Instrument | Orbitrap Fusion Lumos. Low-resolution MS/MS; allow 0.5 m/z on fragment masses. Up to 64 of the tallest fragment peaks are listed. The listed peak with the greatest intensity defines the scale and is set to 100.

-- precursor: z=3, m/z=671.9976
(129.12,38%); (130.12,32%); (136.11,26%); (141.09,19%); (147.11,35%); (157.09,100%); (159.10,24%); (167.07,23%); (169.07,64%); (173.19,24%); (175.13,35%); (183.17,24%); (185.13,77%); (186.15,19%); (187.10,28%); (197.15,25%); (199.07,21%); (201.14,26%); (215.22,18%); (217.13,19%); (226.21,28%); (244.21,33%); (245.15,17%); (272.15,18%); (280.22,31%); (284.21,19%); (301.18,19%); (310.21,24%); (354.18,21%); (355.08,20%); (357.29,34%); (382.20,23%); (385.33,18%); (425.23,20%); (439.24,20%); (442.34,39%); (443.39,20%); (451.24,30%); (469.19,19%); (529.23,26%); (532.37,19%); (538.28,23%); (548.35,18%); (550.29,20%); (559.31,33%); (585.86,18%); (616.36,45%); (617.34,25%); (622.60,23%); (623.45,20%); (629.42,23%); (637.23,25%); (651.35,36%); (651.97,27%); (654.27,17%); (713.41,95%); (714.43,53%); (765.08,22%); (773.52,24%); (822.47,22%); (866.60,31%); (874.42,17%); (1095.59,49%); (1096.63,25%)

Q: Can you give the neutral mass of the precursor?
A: 2012.971 Da, the result of (m/z minus 1.00728) times 3.

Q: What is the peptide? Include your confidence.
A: AIVSPFHS[Phospho]PPSTPSSPGIR
P(correct): 95%

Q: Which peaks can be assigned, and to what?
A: y1-H2O or a2 157.09; y7 713.41; b2 185.13; y7 iso1 714.43; y11 1095.59; y6 616.36; y4 442.34; y1 175.13; y7++ 357.29; y9++ 451.24; y5 529.23; y11 iso1 1096.63; y3++ 173.19; y15-H3PO4++ 773.52; b2-H2O 167.07; y15++ 822.47; y4-NH3 425.23; b3 284.21; y11++ or b10-H2O++ 548.35

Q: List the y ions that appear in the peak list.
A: y1, y3, y4, y5, y6, y7, y9, y11 and y15.